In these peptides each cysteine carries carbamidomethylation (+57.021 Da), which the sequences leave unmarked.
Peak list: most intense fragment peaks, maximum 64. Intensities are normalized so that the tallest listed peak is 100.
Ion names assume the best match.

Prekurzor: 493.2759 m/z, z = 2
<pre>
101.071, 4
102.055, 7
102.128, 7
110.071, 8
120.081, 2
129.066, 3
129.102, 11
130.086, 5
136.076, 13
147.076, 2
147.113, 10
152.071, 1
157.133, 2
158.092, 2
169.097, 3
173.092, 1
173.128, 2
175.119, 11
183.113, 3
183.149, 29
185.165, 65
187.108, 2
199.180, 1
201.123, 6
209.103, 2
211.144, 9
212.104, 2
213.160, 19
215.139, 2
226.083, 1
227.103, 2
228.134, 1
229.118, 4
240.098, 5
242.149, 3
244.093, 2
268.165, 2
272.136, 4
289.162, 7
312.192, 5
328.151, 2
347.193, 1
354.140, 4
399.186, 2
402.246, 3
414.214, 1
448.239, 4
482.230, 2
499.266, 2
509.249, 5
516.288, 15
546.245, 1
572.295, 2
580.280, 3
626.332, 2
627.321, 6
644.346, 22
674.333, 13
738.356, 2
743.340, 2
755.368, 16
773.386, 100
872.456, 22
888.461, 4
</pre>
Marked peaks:
mz,ion
175.119,y1+ +R
289.162,y2+ +N
402.246,y3+ +L
516.288,y4+ +N
644.346,y5+ +Q
773.386,y6+ +E
872.456,y7+ +V
213.160,b2+ +IV
158.092,y1-NH3+
272.136,y2-NH3+
499.266,y4-NH3+
627.321,y5-NH3+
185.165,a2+
201.123,internal VE-CO
228.134,internal NL
229.118,internal VE
101.071,Q immonium
102.055,E immonium
Best hit: IVEQNLNR
Assignment confidence: confident
Competing matches: none
Elemental formula: C41H72N14O14
Mass error: +2.0 ppm
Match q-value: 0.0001
Organism: Danio rerio
Residues whose order the peaks leave open: none

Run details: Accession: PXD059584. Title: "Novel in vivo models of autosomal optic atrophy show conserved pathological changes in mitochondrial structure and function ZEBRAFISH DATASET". The sample derives from Danio rerio. Recorded for this sample: material: larval heads. The protease used was trypsin. The mass spectrometer was Q Exactive. The software merged each recognised isotope cluster into one peak at charge 1.